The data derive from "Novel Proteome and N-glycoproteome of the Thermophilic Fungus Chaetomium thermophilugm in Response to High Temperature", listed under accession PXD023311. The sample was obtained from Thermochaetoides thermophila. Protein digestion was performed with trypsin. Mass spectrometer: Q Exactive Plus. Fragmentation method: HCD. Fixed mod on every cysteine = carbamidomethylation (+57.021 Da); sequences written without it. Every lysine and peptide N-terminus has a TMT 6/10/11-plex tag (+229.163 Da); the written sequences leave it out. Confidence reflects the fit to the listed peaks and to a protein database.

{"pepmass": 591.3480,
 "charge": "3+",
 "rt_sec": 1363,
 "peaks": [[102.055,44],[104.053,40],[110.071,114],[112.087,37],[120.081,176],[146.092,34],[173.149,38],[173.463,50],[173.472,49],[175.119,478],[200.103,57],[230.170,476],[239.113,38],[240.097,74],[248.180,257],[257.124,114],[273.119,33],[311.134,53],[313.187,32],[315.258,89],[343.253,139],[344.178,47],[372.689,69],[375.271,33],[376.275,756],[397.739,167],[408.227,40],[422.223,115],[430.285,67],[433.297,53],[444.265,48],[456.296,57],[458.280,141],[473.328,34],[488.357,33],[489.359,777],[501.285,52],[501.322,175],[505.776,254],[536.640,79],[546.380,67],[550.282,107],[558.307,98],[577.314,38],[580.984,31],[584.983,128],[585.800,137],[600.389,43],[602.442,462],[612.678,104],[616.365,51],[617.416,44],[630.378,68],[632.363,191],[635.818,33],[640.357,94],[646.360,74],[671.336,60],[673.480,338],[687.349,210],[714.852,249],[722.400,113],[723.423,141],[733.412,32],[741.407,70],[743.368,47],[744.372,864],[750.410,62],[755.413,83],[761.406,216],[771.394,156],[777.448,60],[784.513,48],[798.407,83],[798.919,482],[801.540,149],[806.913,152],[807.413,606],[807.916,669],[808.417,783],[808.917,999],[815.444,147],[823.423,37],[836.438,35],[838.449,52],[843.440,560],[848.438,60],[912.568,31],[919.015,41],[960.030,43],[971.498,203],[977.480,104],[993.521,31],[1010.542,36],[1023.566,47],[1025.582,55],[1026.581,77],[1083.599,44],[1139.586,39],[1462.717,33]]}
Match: DVGGEGVQQALLK
Estimated confidence: very high
Close rivals: none close
Formula: C72[13C]8H136N18[15N]2O24
Monoisotopic mass: 1771.0245 Da
Precursor error: -1.3 ppm
Share of listed intensity explained: 34%
Observed mass: 1771.022 Da
Ions assigned:
ion	m/z
b_6	744.37
y_2	489.36
y_1	376.28
b_7	843.44
intact tag	230.17
y_3	602.44
y_4	673.48
b_5	687.35
b_8	971.50
y_5	801.54
a_7	815.44
b_4	558.31
b_3	501.29
y_5-NH3	784.51
b_2	444.27
Imm-E	102.06
QAL internal	313.19
y_6-NH3	912.57
Apparently also in the isolation window: LSAMESEFKDR, 3+, precursor 590.98. Ions: y_1 175.12, b_2 430.29, b_3 501.32, b_4 632.36, b_5 761.41, b_6 848.44, b_7 977.48, y_6 1010.54, y_7 1139.59